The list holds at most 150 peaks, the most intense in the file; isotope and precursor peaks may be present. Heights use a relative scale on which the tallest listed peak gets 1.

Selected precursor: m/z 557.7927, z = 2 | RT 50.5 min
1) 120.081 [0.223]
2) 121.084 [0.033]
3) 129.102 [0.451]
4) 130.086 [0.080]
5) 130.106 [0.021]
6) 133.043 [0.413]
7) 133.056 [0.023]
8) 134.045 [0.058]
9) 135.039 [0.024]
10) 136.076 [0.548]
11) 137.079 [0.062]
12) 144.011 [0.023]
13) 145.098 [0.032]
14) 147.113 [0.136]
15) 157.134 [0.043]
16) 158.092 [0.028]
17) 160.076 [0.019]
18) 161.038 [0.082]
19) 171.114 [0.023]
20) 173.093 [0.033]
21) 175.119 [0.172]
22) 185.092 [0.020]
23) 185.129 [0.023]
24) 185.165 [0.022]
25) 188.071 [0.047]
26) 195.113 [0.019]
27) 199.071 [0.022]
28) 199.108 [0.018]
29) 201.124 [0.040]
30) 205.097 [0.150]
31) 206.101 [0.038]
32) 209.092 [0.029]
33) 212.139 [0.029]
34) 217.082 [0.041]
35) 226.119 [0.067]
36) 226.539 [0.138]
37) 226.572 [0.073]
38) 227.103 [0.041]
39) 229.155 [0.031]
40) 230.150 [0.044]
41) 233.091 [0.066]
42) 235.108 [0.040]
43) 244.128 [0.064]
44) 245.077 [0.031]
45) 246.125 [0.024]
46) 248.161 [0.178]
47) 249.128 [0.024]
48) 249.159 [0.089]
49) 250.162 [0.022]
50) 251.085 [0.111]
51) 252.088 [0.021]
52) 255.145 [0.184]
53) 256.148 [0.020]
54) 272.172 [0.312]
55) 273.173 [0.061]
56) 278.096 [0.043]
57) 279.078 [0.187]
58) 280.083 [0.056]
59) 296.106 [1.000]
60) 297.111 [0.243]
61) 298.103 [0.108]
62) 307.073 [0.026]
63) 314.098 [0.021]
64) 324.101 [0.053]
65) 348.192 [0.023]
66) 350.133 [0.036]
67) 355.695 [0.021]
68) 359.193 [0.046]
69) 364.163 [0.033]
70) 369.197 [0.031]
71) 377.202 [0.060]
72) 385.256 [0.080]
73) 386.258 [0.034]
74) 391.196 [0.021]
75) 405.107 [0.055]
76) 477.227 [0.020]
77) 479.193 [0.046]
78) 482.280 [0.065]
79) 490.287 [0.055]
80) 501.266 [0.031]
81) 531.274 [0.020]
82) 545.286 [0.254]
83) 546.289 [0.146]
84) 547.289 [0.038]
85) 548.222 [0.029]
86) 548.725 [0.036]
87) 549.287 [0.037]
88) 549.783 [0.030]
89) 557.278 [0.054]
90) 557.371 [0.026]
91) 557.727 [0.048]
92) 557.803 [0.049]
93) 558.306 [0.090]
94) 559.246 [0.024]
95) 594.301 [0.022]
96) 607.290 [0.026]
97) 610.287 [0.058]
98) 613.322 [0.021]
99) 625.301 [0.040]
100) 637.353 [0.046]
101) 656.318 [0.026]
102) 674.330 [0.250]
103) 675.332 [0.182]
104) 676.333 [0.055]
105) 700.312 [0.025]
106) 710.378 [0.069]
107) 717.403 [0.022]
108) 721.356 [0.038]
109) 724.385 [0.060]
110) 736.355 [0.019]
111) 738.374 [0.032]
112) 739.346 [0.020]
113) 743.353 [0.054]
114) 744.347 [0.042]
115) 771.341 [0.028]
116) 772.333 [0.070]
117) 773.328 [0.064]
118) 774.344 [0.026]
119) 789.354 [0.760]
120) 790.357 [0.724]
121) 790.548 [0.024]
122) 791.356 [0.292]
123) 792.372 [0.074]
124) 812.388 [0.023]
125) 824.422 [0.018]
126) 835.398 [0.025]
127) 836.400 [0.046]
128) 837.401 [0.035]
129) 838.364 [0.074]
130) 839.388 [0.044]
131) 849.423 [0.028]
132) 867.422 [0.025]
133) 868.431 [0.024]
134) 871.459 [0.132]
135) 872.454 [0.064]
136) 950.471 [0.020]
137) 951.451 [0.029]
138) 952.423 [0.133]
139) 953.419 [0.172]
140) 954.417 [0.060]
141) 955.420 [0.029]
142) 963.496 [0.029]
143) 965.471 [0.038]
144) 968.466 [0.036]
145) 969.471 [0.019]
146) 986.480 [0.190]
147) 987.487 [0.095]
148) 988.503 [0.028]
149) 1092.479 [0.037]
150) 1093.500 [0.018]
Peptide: KDFSFLETK [99%]
Chemical formula: C52H79N11O16
Monoisotopic mass: 1113.5706 Da
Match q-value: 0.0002
Observed mass: 1113.571 Da
Residues the ladder does not order: none
Labelled peaks:
F immonium	120.08
F immonium iso1	121.08
y1-H2O	129.10
y1-NH3	130.09
y1-H2O iso1	130.11
y1	147.11
b2-H2O	226.12
b2-NH3	227.10
y2-H2O	230.15
b2	244.13
y2	248.16
y3-H2O	359.19
y3	377.20
b3	391.20
y4	490.29
b5-H2O	607.29
b5	625.30
y5	637.35
b6-NH3	721.36
y6	724.39
b6	738.37
b7	867.42
b7 iso1	868.43
y7	871.46
b8-NH3	951.45
b8	968.47
b8 iso1	969.47
y8	986.48
y8 iso1	987.49

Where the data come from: Biological source: Fervidobacterium changbaicum. Cleaved with trypsin. Mass spectrometer used: Orbitrap Exploris 480.